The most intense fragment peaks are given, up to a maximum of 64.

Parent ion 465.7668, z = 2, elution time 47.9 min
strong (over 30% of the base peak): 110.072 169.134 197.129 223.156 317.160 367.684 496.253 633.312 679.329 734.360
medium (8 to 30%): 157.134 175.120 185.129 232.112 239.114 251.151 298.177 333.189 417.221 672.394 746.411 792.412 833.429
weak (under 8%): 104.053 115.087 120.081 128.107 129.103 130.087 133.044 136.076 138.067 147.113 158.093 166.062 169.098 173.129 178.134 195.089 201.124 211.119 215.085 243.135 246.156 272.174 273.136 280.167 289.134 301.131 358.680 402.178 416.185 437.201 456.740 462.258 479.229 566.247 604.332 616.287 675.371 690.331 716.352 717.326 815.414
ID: ALAADASALK [good]
Modifications: none
Formula: C40H71N11O14
Mass error: +0.9 ppm
Intensity explained: 6%
Backbone bonds with an ion: 4 of 9
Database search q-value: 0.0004
Observed mass: 929.519 Da
Residues the ladder does not order: A1-L2, D5-L9
Matched peaks: 147.113 (y1), 604.332 (y6), 675.371 (y7), 746.411 (y8), 185.129 (b2), 129.103 (y1-H2O), 130.087 (y1-NH3), 157.134 (a2)

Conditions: Origin (species): Bombyx mori. Recorded for this sample: material: whole animal; time: pupa, day 3 post-pupation; stage: pupa. The peptides result from digestion with trypsin. Measured on Orbitrap Exploris 480 (HCD).